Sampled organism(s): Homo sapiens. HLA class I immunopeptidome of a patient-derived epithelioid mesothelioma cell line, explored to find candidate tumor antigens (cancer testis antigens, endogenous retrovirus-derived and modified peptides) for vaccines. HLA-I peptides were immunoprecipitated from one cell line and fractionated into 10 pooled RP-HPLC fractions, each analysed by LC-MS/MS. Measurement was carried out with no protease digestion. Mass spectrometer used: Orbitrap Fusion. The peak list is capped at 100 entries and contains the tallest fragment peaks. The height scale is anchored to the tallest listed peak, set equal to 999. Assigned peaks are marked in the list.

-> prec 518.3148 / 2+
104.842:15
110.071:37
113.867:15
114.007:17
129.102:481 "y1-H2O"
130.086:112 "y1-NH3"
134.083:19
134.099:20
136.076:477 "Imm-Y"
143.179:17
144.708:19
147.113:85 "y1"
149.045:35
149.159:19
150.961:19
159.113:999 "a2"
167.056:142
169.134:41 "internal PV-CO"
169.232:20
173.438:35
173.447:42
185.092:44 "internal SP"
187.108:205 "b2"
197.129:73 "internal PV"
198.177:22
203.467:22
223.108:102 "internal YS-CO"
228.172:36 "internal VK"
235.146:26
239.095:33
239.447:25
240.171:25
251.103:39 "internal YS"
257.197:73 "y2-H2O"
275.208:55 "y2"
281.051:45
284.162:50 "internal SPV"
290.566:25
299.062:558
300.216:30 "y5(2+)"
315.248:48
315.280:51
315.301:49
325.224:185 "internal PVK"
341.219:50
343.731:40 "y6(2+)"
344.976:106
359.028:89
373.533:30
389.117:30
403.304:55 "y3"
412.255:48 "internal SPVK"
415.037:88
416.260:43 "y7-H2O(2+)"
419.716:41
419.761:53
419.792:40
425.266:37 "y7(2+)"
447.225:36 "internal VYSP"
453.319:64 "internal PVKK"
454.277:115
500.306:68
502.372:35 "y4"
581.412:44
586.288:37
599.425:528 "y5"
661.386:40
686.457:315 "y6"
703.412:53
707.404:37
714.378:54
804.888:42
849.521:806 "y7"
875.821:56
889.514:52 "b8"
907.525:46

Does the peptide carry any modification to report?
No, there is none to report.

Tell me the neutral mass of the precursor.
The value is 1034.615 Da, the product of (m/z − 1.00728) and 2.

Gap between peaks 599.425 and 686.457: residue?
Difference 87.032, in line with serine (S) (residue mass 87.032).

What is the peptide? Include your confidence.
SVYSPVKKK [0.99]

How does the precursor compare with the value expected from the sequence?
Calculated m/z 518.3135 implies an error of +2.5 ppm.

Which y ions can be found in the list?
y1, y2, y3, y4, y5, y6 and y7.

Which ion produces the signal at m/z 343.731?
m/z: 343.731 | Ion: y6(2+) | Description: the last 6 residues (SPVKKK), charge 2+